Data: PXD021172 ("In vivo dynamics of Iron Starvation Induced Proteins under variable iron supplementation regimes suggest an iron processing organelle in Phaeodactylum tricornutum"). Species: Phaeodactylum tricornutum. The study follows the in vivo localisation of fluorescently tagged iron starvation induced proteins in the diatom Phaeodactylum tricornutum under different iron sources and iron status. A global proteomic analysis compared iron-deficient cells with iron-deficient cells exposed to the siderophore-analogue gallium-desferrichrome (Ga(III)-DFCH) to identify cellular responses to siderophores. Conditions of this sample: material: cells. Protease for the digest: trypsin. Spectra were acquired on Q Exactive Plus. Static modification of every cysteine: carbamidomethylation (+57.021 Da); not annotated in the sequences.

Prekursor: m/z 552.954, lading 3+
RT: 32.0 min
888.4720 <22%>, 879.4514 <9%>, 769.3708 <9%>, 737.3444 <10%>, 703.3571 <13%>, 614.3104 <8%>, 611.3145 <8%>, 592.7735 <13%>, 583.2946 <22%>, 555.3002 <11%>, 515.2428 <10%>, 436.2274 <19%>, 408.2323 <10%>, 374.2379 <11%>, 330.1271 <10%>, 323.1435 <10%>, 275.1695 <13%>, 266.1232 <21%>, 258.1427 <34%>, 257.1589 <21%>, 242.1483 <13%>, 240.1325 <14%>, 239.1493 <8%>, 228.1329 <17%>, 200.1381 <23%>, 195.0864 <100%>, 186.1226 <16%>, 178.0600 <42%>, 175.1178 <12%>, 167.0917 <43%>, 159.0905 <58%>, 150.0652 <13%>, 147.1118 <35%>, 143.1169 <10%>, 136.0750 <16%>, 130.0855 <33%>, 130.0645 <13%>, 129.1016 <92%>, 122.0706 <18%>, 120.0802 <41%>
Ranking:
1. GHAGLFWGKDDVVQK: 0.99
Modifications: none; Matched intensity: 80%; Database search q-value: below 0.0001; Source protein: Nitrate/nitrite transporter (PTTT1_LOCUS48196, A0A8J9X9F9); Location: 434-448; Precursor neutral mass: 1655.840 Da; Order not fixed by the main ion series: G1-H2, G8-K9
Matched peaks:
120.0802,imm(F)
129.1016,y1-H2O
130.0855,y1-NH3
147.1118,y1
159.0905,imm(W)
167.0917,a2
186.1226,internal GK
195.0864,b2
200.1381,internal VQ-CO
228.1329,internal VQ
242.1483,internal AGL
257.1589,y2-H2O
258.1427,y2-NH3
266.1232,b3
275.1695,y2
323.1435,b4
330.1271,internal DDV
374.2379,y3
408.2323,a5
436.2274,b5
555.3002,a6
583.2946,b6
592.7735,b11^2
611.3145,y10^2
703.3571,y6
769.3708,b7
888.4720,y8